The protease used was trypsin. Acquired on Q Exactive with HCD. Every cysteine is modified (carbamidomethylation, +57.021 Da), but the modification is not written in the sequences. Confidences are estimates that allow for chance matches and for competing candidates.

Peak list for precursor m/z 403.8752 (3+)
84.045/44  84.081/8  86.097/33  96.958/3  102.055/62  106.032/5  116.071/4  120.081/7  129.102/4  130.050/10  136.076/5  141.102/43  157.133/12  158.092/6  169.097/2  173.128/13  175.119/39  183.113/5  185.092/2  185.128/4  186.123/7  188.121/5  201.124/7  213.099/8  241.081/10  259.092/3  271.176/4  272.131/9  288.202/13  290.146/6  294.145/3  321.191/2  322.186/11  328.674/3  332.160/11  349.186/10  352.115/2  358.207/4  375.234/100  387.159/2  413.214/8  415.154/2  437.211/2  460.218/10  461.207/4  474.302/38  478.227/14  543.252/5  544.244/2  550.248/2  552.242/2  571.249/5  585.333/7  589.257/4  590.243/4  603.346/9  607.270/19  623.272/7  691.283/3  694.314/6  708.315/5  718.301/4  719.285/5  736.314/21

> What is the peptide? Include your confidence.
{"HWPWEVSLR": 0.98}

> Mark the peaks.
ion	m/z
imm E-H2O	84.045
imm L/I	86.097
imm E	102.055
y1-NH3+	158.092
internal SL-CO	173.128
y1+	175.119
internal SL-H2O	183.113
y3++	188.121
internal SL	201.124
y2-NH3+	271.176
y2+	288.202
y3-NH3+	358.207
y3+	375.234
y4+	474.302
y5-H2O+	585.333
y5+	603.346
b4+	607.270
b5-H2O+	718.301
b5+	736.314